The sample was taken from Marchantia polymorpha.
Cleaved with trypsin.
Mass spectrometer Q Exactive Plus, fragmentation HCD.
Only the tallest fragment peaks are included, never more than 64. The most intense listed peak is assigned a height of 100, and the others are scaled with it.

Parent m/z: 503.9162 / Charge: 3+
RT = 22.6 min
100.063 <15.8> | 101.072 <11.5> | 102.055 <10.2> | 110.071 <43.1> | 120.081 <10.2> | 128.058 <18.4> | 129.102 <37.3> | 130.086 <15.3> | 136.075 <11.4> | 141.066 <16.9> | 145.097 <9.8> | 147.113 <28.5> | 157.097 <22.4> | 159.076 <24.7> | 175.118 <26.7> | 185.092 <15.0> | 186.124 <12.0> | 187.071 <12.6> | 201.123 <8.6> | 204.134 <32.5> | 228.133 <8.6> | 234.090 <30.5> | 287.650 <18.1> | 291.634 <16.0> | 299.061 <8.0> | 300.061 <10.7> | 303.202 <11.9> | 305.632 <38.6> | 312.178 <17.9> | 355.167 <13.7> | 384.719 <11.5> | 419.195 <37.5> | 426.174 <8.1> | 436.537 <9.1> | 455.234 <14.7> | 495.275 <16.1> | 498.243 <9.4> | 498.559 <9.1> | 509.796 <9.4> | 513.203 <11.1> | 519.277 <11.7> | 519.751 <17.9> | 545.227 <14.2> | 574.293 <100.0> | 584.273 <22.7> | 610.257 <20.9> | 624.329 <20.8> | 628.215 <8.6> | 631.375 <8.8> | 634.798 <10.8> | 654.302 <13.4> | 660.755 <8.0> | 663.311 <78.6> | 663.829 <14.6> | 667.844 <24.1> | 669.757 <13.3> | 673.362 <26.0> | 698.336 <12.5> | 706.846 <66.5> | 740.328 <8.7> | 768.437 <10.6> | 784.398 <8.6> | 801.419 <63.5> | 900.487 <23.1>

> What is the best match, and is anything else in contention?
#1 PSSSNHVQVPNSTR, secure, 99%

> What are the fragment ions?
101.072	immonium Q
110.071	immonium H
157.097	a2
175.118	y1
185.092	b2
228.133	int(VQ)
287.650	y5²⁺
305.632	b6²⁺
355.167	b7²⁺
419.195	b8²⁺
426.174	int(SSNH)
498.243	p-NH3³⁺
519.277	y9²⁺
574.293	y5
610.257	b6
673.362	y6
698.336	y13-NH3²⁺
706.846	y13²⁺
784.398	y7-NH3
801.419	y7
900.487	y8

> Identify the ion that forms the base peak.
That's y5 at m/z 574.293, in other words the last 5 residues (PNSTR), charge 1+.